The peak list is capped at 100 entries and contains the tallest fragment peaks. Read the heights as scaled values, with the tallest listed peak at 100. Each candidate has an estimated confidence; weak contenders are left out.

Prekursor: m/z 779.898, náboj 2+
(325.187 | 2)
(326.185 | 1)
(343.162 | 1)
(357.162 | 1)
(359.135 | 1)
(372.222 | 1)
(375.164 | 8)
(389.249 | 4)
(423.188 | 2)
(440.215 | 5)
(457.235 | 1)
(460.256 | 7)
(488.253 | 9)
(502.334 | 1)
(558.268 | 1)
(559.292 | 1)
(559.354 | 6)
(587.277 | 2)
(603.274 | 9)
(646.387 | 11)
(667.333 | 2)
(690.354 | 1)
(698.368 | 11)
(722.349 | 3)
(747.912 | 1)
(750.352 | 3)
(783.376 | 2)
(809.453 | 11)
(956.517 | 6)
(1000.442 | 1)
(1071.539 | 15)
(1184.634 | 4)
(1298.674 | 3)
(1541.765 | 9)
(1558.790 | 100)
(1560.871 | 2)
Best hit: YPNIDFYSGITLR
Probability: 99%
Not ruled out: none in contention
PTMs: none
Molecular formula: C73H107N17O21
Calculated monoisotopic mass: 1557.7827 Da
Share of listed intensity explained: 90%
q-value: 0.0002
Protein's organism: Caulobacter vibrioides
Observed mass: 1557.781 Da
Termini: one end was not made by the enzyme
Order taken from the database: T11-R13
Ion assignments: int(PNI) at 325.187, int(NID) at 343.162, b3-H2O at 357.162, y3-NH3 at 372.222, b3 at 375.164, y3 at 389.249, int(PNID) at 440.215, a4 at 460.256, b4 at 488.253, y4 at 502.334, y5 at 559.354, int(PNIDF) at 587.277, b5 at 603.274, y6 at 646.387, y12++ at 698.368, a6 at 722.349, b6 at 750.352, y7 at 809.453, y8 at 956.517, b8 at 1000.442, y9 at 1071.539, y10 at 1184.634, y11 at 1298.674, prec at 1558.790

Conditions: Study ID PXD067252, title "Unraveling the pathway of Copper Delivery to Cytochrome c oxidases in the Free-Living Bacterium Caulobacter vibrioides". Organism(s): Caulobacter vibrioides NA1000. Sample conditions: strain: NA1000; material: whole cells. Protease: trypsin. Acquisition was done on timsTOF Pro.